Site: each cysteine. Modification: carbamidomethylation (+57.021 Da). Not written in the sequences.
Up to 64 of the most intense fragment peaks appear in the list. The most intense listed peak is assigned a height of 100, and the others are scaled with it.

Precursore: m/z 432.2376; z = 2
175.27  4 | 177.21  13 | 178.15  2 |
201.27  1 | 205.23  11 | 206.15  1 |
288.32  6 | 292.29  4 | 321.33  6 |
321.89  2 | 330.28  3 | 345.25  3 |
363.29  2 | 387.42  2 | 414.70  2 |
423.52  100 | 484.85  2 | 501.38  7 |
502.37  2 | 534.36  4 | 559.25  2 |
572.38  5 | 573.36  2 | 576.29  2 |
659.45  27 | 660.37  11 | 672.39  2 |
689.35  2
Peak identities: 175.27: y1 | 288.32: y2 | 387.42: y3 | 501.38: y4 | 572.38: y5 | 659.45: y6 | 330.28: y6²⁺ | 205.23: b2 | 292.29: b3 | 363.29: b4 | 321.33: y6-H2O²⁺ | 345.25: b4-H2O | 177.21: a2 | 423.52: precursor-H2O²⁺ | 502.37: y4 M+1 | 573.36: y5 M+1 | 660.37: y6 M+1
Peptide call: GFSANVLR (prob. 99%)
Calculated monoisotopic mass: 862.4661 Da
Precursor error: -6.3 ppm
Explained intensity: 91%
Backbone bonds with an ion: 6 of 7
Protein: ADP/ATP translocase (AB1Y20_013165, A0AB34IJT9)
Location: 298-305
Protein's organism: Prymnesium parvum
Observed mass: 862.461 Da
Order taken from the database: G1-F2

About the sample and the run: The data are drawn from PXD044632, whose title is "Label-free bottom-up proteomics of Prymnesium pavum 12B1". The specimen is from Prymnesium parvum. Recorded for this sample: strain: 12B1; material: lyophilized cell pellet; extract: tryptic peptides (urea/SDS lysate). Protein digestion was performed with trypsin. Measured on Orbitrap Fusion (CID). Fragment tolerance: 0.5 m/z.